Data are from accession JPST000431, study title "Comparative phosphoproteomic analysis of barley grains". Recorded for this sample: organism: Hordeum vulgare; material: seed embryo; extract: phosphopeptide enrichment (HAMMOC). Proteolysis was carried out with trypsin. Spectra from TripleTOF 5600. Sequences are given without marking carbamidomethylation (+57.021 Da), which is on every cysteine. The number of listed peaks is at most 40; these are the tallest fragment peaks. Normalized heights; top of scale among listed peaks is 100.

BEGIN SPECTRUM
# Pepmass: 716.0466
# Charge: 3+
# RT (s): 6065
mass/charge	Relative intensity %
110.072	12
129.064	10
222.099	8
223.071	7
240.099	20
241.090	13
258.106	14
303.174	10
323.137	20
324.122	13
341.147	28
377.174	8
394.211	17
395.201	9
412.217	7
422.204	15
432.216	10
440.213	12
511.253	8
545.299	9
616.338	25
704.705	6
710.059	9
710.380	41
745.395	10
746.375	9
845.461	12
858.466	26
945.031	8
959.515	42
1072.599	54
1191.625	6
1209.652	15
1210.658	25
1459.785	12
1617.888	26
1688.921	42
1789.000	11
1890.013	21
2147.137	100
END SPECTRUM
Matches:
1. EQTVAGTLHHLTLEALEAGR: high, 99%
Molecular formula: C92H152N28O31; Mass error: +0.1 ppm; Explained intensity: 59%; Bonds covered: 13 of 19; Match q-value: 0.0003; Order taken from the database: E1-Q2, T3-V4, G6-T7, L8-H9, A18-R20
Marked peaks: 303.174 is y3, 432.216 is y4, 545.299 is y5, 616.338 is y6, 745.395 is y7, 858.466 is y8, 959.515 is y9, 1072.599 is y10, 1209.652 is y11, 1459.785 is y13, 1617.888 is y15, 1688.921 is y16, 945.031 is y18^2+, 258.106 is b2, 1191.625 is y11-H2O, 240.099 is b2-H2O, 341.147 is b3-H2O, 440.213 is b4-H2O, 511.253 is b5-H2O, 710.380 is parent-NH3^3+, 129.064 is internal AG, 110.072 is immonium H